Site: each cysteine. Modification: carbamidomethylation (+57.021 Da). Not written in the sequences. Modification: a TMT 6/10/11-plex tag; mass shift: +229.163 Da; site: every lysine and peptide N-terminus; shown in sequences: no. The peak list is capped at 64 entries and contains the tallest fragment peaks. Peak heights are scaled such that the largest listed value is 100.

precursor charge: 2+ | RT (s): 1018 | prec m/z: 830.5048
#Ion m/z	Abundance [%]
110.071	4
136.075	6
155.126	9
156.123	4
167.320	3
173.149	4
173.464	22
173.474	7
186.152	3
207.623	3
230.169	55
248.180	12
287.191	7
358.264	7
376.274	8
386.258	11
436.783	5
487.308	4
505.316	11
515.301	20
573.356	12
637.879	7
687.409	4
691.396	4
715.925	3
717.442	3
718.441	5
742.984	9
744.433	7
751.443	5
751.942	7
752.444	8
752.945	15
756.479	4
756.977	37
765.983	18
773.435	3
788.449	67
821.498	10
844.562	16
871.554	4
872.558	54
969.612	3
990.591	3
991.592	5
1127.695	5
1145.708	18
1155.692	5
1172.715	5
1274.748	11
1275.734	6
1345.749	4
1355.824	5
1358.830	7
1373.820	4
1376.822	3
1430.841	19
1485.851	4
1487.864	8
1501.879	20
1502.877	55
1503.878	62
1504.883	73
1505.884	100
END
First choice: GVEKPWKE - 99%
Modifications: only the fixed ones; Molecular formula: C69[13C]12H129N14[15N]3O19; Theoretical neutral mass: 1658.9964 Da; Precursor error: -0.8 ppm; Matched intensity: 40%; Bond coverage: 7 of 7; Protein's organism: Chaetomium thermophilum; Order taken from the database: none
What each peak is: 230.17 cleaved tag | 287.19 b1 | 358.26 a2 | 386.26 b2 | 436.78 b4^2 | 487.31 a3 | 505.32 y2 | 515.30 b3 | 573.36 y5^2 | 637.88 y6^2 | 687.41 y7^2 | 691.40 y3 | 756.98 b7^2 | 788.45 y4 | 821.50 prec-H2O^2 | 844.56 a4 | 872.56 b4 | 969.61 b5 | 1127.70 y5-H2O | 1145.71 y5 | 1155.69 b6 | 1274.75 y6 | 1373.82 y7

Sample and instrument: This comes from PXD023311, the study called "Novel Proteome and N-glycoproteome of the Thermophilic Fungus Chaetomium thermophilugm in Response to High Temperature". Organism of origin: Thermochaetoides thermophila. Conditions of this sample: strain: CGMCC 3.17990; material: mycelium; medium: CCM medium; time: 3 days growth; temperature: 30, 50 and 55 °C mixed in one TMT set; fraction: 8. The proteins were cleaved with trypsin. The fragmentation method was HCD, and the measurements were made on Q Exactive Plus.